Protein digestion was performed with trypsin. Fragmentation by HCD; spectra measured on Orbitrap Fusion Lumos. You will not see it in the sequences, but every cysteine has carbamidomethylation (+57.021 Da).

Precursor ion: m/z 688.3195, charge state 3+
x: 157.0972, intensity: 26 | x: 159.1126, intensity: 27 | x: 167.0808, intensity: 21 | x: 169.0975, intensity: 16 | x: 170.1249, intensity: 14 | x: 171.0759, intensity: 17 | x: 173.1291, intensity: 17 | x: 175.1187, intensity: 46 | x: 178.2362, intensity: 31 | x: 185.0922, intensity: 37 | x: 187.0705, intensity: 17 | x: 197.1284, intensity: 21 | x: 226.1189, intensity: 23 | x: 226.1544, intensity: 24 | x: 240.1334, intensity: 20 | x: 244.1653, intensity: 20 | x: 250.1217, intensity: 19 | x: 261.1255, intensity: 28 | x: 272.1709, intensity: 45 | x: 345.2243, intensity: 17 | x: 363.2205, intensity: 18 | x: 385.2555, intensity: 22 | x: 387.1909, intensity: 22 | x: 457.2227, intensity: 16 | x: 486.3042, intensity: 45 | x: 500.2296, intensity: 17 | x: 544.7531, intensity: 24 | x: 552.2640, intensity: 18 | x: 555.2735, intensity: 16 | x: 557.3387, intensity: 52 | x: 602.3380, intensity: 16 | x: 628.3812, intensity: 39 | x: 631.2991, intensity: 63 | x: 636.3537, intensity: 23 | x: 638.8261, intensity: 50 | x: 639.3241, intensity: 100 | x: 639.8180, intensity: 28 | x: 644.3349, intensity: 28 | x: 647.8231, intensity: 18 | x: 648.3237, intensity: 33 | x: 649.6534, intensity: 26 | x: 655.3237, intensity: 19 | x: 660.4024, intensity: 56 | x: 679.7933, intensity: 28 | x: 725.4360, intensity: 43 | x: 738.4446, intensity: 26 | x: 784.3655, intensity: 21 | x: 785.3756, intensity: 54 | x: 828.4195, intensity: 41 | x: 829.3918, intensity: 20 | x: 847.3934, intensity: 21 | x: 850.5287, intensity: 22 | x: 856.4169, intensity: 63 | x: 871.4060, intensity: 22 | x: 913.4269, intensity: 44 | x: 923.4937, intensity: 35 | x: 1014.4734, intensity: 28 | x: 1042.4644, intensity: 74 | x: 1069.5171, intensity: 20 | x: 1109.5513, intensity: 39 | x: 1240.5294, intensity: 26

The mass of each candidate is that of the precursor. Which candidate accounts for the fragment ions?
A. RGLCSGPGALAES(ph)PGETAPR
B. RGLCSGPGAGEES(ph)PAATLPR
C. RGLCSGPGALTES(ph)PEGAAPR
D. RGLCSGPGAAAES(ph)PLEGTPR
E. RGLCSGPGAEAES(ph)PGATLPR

It is B, RGLCSGPGAGEES(ph)PAATLPR. Compare the matched b and y ions: 5 for A, 14 for B, 5 for C, 5 for D and 8 for E.

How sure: 0.99
Identified fragments: 175.1187 [y1], 272.1709 [y2], 385.2555 [y3], 486.3042 [y4], 557.3387 [y5], 628.3812 [y6], 725.4360 [y7], 363.2205 [y7^2], 631.2991 [b6], 785.3756 [b8], 856.4169 [b9], 913.4269 [b10], 457.2227 [b10^2], 1042.4644 [b11], 923.4937 [y9-H3PO4], 1109.5513 [y11-H3PO4], 555.2735 [y11-H3PO4^2], 1240.5294 [b13-H3PO4], 847.3934 [b18-H3PO4^2], 828.4195 [a9], 1014.4734 [a11], 169.0975 [internal-PA], 187.0705 [internal-GE], 226.1189 [internal-PGA], 240.1334 [internal-PAA]